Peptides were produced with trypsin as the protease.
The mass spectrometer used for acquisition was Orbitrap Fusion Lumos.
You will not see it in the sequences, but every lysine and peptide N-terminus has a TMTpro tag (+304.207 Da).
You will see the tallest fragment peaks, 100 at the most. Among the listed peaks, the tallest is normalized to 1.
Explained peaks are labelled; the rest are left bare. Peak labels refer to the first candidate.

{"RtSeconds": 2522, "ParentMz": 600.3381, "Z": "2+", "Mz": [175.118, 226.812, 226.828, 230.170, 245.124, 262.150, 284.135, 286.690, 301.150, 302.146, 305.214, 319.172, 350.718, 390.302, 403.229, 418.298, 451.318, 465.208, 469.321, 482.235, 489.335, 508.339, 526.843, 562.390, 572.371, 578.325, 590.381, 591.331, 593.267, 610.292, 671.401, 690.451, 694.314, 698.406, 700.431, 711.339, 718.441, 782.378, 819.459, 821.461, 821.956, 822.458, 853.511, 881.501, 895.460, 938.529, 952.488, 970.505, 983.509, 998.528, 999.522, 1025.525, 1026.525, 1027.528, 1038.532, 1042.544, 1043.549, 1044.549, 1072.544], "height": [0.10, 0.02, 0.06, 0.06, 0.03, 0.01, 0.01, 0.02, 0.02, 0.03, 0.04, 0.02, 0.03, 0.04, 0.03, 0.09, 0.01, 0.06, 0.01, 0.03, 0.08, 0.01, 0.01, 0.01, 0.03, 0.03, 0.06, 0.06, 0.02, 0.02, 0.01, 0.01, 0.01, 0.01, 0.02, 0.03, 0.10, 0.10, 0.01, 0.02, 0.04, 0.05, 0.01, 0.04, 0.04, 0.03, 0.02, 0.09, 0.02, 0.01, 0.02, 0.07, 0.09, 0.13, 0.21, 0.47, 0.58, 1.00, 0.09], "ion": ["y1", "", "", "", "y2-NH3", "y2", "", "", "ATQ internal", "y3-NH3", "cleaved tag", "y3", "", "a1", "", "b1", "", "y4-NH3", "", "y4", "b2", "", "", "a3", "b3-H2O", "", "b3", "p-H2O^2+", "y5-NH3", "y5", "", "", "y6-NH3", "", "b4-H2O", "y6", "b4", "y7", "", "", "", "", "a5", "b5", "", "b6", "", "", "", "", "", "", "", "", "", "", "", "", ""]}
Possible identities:
- LATQYGSR (confidence 0.99)
Modifications: only the fixed ones | Molecular formula: C46[13C]7H87N13[15N]2O16 | Calculated mass: 1198.6631 Da | Precursor error: -1.2 ppm | Backbone bonds with an ion: 7 of 7 | Observed mass: 1198.662 Da | Residues whose order the peaks leave open: none